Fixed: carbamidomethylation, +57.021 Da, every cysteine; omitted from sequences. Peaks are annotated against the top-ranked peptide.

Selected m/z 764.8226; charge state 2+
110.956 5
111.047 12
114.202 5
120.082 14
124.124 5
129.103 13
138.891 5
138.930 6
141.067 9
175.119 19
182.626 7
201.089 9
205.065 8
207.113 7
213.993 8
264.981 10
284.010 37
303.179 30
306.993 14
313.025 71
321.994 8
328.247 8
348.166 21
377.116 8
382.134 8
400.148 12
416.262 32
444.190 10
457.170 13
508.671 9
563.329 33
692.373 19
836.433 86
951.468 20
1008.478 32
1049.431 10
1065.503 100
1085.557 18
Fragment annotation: 175.119 (y1); 303.179 (y2); 416.262 (y3); 563.329 (y4); 692.373 (y5); 836.433 (y7); 951.468 (y8); 1008.478 (y9); 1065.503 (y10); 400.148 (b5-CH4SO); 457.170 (b6-CH4SO); 205.065 (int. GM(ox)); 377.116 (int. DGM(ox)G); 120.082 (immonium F)
ID: GSDGM(ox)GGDGSEFLQR, probability 0.99
Mods: oxidation on M5
Elemental formula: C60H93N19O26S
Calculated monoisotopic mass: 1527.6260 Da
Error: +3.0 ppm
Bond coverage: 9 of 14
Taxon: Homo sapiens
Precursor neutral mass: 1527.631 Da

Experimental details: The sample material stems from Homo sapiens. Which fragmentation method? HCD.